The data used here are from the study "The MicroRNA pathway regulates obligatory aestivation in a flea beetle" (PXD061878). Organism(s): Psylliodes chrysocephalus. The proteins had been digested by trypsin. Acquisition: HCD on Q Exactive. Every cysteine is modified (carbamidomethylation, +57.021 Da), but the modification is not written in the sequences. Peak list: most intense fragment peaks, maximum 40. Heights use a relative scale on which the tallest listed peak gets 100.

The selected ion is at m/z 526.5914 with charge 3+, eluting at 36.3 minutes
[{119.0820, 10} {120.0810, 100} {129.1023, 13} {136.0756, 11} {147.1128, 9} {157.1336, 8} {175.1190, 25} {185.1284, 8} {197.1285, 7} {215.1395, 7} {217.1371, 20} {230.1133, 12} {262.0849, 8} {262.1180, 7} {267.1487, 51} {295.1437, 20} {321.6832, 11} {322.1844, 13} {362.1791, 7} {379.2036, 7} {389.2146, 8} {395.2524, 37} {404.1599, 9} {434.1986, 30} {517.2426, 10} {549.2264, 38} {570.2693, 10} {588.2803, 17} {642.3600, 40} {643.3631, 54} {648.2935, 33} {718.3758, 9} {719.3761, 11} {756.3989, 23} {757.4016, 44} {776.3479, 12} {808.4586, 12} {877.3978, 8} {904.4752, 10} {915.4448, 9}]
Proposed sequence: TCAAIALTQVDSGDR (prob. 99%)
Modified residues: only the fixed ones | Molecular formula: C63H108N20O25S | Backbone bonds with an ion: 10 of 14 | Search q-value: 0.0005 | Species: Psylliodes chrysocephalus | Precursor neutral mass: 1576.752 Da | Order not shown by the fragments: T1-C2, S12-D14
Annotation: 175.1190 (y1); 262.0849 (b2); 404.1599 (b4); 434.1986 (y4); 517.2426 (b5); 549.2264 (y5); 570.2693 (b6-H2O); 588.2803 (b6); 648.2935 (y6); 776.3479 (y7); 877.3978 (y8)